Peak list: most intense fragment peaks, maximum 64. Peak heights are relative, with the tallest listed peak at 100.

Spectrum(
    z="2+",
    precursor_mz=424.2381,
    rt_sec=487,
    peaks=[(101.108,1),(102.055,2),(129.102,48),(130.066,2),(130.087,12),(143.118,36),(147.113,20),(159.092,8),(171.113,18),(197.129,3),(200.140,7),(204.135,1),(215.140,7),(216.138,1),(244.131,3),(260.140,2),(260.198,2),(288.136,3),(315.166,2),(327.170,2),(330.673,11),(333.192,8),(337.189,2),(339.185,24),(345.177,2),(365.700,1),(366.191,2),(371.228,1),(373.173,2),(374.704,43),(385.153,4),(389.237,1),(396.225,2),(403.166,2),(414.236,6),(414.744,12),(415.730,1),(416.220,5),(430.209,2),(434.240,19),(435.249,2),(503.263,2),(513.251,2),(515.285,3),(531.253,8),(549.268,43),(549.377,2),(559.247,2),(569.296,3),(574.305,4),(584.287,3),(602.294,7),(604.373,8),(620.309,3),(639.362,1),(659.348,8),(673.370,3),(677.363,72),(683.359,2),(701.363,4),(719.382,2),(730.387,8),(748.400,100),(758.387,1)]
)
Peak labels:
101.11,K immonium
129.10,y1-H2O+
130.09,y1-NH3+
143.12,a2+
147.11,y1+
159.09,W immonium
171.11,b2+
200.14,internal AK
244.13,internal KD
260.14,internal TW-CO
288.14,internal TW
315.17,internal AKD
327.17,internal KDT-H2O
330.67,y5-NH3++
333.19,y2+
339.19,y5++
345.18,internal KDT
365.70,y6-H2O++
366.19,y6-NH3++
374.70,y6++
396.23,b4-H2O+
414.24,b4+
434.24,y3+
515.29,b5+
531.25,y4-H2O+
549.27,y4+
659.35,y5-H2O+
673.37,a6+
677.36,y5+
683.36,b6-H2O+
701.36,b6+
730.39,y6-H2O+
748.40,y6+
Peptide: VAKDTWK [99%]
Modifications: none
Formula: C39H62N10O11
Theoretical neutral mass: 846.4600 Da
Matched intensity: 85%
Cleavages seen: 6 of 6
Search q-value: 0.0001
From protein: Small ribosomal subunit protein eS1 (rps3ae, Q6LZG0)
Protein positions: 14-20
Taxon: Methanococcus maripaludis
Precursor neutral mass: 846.462 Da
Order not fixed by the main ion series: none

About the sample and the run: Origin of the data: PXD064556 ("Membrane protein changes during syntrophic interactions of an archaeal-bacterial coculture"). Species in the dataset: Nitratidesulfovibrio vulgaris str. Hildenborough and Methanococcus maripaludis S2. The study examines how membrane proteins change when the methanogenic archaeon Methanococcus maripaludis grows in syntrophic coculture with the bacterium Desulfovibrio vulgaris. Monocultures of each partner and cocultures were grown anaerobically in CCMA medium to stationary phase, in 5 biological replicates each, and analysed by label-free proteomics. Digested with trypsin. The instrument was Orbitrap Exploris 480, and the fragmentation method was HCD.